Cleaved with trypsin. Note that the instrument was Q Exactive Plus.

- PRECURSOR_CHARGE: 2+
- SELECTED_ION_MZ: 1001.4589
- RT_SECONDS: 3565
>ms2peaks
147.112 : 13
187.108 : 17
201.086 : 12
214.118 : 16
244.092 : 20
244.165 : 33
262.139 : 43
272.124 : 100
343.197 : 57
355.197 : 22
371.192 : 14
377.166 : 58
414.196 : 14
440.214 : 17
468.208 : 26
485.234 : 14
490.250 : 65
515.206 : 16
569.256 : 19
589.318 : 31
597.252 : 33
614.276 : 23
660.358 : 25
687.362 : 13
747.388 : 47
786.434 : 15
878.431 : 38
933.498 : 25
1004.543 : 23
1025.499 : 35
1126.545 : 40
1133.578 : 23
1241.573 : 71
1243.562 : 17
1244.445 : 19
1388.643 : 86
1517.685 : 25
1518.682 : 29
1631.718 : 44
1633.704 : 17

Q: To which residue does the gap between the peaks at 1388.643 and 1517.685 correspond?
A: The interval measures 129.042 and matches glutamate (E), residue mass 129.043.

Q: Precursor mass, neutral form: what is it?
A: 2000.903 Da, calculated as (m/z − 1.00728) × 2.

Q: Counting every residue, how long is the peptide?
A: 18 amino acid residues.

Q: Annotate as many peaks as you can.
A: 147.112 is y1 +K, 262.139 is y2 +D, 377.166 is y3 +D, 490.250 is y4 +I, 589.318 is y5 +V, 660.358 is y6 +A, 747.388 is y7 +S, 878.431 is y8 +M, 1025.499 is y9 +F, 1126.545 is y10 +T, 1241.573 is y11 +D, 1388.643 is y12 +F, 1517.685 is y13 +E, 1631.718 is y14 +N, 272.124 is b3 +VGD, 371.192 is b4 +V, 485.234 is b5 +N, 614.276 is b6 +E, 468.208 is b5-NH3, 597.252 is b6-NH3, 343.197 is a4, 214.118 is VN internal, 244.092 is NE internal, 1518.682 is y13+i

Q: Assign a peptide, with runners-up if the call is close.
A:
1. VGDVNEFDTFMSAVIDDK | firm, 99%

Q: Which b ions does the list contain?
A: b3, b4, b5 and b6.

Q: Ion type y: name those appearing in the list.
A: y1, y2, y3, y4, y5, y6, y7, y8, y9, y10, y11, y12, y13 and y14.

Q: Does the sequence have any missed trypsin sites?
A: Missed sites: 0.

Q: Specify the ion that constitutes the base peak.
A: The identity of the m/z 272.124 peak is b3: the first 3 residues (VGD), charge 1+.